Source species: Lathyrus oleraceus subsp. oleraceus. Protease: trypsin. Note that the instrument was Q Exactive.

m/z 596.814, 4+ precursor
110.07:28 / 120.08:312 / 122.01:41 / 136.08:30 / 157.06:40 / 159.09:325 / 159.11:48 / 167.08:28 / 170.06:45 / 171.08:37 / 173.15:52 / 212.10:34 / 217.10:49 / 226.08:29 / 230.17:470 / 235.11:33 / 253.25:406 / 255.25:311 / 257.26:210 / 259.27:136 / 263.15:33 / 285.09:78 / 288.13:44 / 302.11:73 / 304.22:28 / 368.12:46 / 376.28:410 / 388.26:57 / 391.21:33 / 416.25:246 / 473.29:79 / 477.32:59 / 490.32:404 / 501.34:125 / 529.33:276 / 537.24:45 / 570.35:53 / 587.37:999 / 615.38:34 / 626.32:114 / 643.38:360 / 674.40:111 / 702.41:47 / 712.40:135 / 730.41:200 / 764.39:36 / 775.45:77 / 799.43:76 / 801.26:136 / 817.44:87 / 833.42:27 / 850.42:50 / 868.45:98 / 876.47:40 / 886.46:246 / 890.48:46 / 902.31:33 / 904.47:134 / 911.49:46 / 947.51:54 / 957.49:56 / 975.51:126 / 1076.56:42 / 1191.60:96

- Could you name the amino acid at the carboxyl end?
  Lysine, K.

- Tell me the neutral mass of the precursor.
  Neutral mass = 4 × (m/z − 1.00728) = 2383.227 Da.

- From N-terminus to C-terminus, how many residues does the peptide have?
  It contains 17 residues.

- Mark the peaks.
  [(120.08, "imm. F"), (159.09, "imm. W"), (212.10, "internal PN"), (217.10, "internal FS-H2O"), (230.17, "cleaved tag"), (235.11, "internal FS"), (302.11, "internal WD"), (376.28, "y1"), (388.26, "a1"), (416.25, "b1"), (473.29, "y2-NH3"), (490.32, "y2"), (501.34, "a2"), (529.33, "b2"), (570.35, "y3-NH3"), (587.37, "y3"), (615.38, "a3"), (643.38, "b3"), (674.40, "y4"), (702.41, "a4"), (712.40, "b4-H2O"), (730.41, "b4"), (775.45, "y5"), (799.43, "b5-H2O"), (817.44, "b5"), (876.47, "a6"), (886.46, "b6-H2O"), (890.48, "y6"), (904.47, "b6"), (947.51, "a7"), (957.49, "b7-H2O"), (975.51, "b7"), (1076.56, "y7"), (1191.60, "b9-H2O")]

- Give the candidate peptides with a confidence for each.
  (tmt)-WLNSSSAFSVWDTSPNK(tmt)
Probability: 0.99